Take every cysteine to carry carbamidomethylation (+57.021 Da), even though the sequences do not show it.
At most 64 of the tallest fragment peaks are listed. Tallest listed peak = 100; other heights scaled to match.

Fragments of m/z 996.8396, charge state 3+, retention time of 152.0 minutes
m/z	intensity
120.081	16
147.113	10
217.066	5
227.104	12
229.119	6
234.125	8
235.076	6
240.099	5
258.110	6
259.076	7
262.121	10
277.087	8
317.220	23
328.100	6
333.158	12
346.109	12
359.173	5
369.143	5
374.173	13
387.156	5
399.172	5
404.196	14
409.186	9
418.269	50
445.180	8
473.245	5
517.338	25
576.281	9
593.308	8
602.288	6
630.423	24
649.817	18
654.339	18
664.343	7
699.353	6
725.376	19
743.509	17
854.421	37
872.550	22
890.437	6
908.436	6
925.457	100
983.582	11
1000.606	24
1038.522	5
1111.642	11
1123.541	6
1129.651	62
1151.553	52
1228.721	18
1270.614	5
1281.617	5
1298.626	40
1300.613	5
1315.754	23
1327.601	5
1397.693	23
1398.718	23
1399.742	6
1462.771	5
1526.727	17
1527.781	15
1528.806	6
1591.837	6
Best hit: NFAAIHAEAPEFVEM[Oxidation]SVEQEILVTGIK, probability 99%
Calculated monoisotopic mass: 2987.4950 Da
Precursor error: +0.7 ppm
Share of listed intensity explained: 85%
Cleavages seen: 22 of 26
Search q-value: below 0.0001
Source protein: ATP synthase subunit beta, mitochondrial (atp-2, P46561)
Residues: 171-197
Protein's organism: Caenorhabditis elegans
Measured neutral mass: 2987.497 Da
Assigned peaks: 120.081 immonium F, 147.113 y1, 217.066 int(M[Oxidation]S-H2O), 227.104 int(PE), 229.119 int(VE), 234.125 a2, 235.076 int(M[Oxidation]S), 240.099 int(EQ-H2O), 258.110 int(EQ), 259.076 int(EM[Oxidation]-H2O), 262.121 b2, 277.087 int(EM[Oxidation]), 317.220 y3, 333.158 b3, 369.143 int(EQE-H2O), 374.173 int(PEF), 387.156 int(EQE), 404.196 b4, 409.186 int(HAEA), 418.269 y4, 473.245 int(PEFV), 517.338 y5, 576.281 b11²⁺, 602.288 int(PEFVE), 630.423 y6, 649.817 b12²⁺, 654.339 b6, 699.353 b13²⁺, 725.376 b7, 743.509 y7, 854.421 b8, 872.550 y8, 908.436 b9-NH3, 925.457 b9, 983.582 y9-NH3, 1000.606 y9, 1111.642 y10-H2O, 1129.651 y10, 1151.553 b11, 1228.721 y11, 1298.626 b12, 1315.754 y12, 1397.693 b13, 1526.727 b14, 1591.837 y14

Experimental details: Material from Caenorhabditis elegans was analysed. The study asks how two protective Pseudomonas isolates from the natural C. elegans microbiota change the host proteome. Wild-type worms were raised on peptone-free medium plates with lawns of P. lurida MYb11, P. fluorescens MYb115 or the control E. coli OP50, and were harvested as young adults, with four biological replicates per diet. Sample conditions: material: whole body; genotype: wild type; treatment: Pseudomonas lurida MYb11; time: 12 h post L4 (young adult); medium: peptone-free medium plates. The proteins underwent trypsin digestion. Note that the data were acquired on Orbitrap Fusion Lumos with HCD fragmentation.